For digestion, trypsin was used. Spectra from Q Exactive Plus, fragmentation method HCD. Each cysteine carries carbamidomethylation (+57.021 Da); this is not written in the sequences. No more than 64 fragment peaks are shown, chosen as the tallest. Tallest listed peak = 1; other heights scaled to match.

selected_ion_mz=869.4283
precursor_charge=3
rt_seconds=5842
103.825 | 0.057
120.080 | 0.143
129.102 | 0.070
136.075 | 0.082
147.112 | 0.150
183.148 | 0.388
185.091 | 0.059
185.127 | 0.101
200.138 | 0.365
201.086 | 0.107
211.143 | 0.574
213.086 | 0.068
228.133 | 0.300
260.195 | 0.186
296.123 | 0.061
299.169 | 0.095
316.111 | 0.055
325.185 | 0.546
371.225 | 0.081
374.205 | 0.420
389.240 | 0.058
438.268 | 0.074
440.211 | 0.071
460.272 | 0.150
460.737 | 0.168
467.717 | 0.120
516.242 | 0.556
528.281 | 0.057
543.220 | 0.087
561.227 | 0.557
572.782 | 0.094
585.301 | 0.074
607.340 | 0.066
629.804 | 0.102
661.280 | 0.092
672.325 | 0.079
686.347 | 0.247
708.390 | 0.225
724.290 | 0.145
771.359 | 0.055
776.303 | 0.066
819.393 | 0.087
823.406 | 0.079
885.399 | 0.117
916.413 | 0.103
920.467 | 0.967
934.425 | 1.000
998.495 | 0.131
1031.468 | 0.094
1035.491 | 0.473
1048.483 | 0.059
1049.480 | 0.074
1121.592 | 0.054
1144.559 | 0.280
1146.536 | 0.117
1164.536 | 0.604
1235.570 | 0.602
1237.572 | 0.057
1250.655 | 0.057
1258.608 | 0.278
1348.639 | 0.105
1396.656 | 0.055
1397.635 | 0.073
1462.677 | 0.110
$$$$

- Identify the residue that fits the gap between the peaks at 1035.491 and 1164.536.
  The gap comes to 129.045. The residue that fits is glutamate (E), residue mass 129.043.

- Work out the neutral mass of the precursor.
  The expression (m/z − 1.00728) × 3 evaluates to 2605.263 Da.

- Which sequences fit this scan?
  PIYPGGSFDPLNLAEDPDTFAELK
Probability correct: 99%

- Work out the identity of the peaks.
  120.080 imm(F)
129.102 y1-H2O
136.075 imm(Y)
147.112 y1
183.148 a2
185.091 internal DP-CO
185.127 internal LA
200.138 internal LN-CO
201.086 internal AE
211.143 b2
213.086 internal DP
228.133 internal LN
260.195 y2
299.169 internal NLA
316.111 internal AED
325.185 internal PLN
371.225 y3-H2O
374.205 b3
389.240 y3
438.268 internal PLNL
440.211 internal DPLN
460.272 y4
460.737 y8 2+
528.281 b5
561.227 internal PGGSFD
585.301 b6
607.340 y5
661.280 internal PDTFAE
672.325 b7
708.390 y6
819.393 b8
823.406 y7
916.413 b9-H2O
920.467 y8
934.425 b9
1031.468 b10
1035.491 y9
1144.559 b11
1146.536 y10-H2O
1164.536 y10
1235.570 y11
1258.608 b12
1348.639 y12